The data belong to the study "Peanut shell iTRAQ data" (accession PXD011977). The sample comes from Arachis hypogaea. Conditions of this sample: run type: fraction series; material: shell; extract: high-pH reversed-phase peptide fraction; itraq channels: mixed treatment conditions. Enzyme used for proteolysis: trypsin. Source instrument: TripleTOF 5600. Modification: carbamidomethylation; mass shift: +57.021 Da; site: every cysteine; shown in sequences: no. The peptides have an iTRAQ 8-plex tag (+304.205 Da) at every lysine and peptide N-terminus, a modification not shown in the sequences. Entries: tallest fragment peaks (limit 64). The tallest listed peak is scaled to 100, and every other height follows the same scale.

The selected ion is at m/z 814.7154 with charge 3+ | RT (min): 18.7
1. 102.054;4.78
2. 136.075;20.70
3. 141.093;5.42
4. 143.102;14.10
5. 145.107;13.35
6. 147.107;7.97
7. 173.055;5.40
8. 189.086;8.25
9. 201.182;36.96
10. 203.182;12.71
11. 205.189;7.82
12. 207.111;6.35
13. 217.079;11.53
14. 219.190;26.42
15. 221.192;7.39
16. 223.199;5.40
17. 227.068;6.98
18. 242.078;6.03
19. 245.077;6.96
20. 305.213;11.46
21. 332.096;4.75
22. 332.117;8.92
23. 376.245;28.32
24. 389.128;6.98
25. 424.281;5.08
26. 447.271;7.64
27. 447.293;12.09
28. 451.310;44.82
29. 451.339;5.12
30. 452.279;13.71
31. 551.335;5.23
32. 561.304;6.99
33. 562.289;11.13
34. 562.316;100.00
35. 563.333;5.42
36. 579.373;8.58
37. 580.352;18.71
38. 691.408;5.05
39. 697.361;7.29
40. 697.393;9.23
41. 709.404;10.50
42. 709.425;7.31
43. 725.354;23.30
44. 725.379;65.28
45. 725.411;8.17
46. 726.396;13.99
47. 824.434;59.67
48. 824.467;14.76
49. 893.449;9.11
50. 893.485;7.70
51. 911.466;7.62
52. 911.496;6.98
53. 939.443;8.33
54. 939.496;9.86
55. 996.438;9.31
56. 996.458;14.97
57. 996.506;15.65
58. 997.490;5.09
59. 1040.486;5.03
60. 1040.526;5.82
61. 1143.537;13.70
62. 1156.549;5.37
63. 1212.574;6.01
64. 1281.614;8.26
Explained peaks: 102.054 is imm. E, 136.075 is imm. Y, 173.055 is int(DG), 189.086 is int(SE-CO), 217.079 is int(SE), 376.245 is b1+, 389.128 is int(SEDG), 447.293 is b2+, 451.310 is y1+, 562.316 is b3+, 563.333 is y2-NH3+, 580.352 is y2+, 709.404 is y3+, 725.379 is b4+, 824.434 is b5+, 893.449 is b6-H2O+, 911.466 is b6+, 939.443 is y5+, 996.458 is y6+, 1040.526 is b7+, 1143.537 is y7+, 1212.574 is b9+, 1281.614 is b10-H2O+
Peptide: AADYVSEDGSFGDDEEK
Confidence in the match: 99%
Modified residues: only the fixed ones; Bond coverage: 14 of 16; Observed mass: 2441.124 Da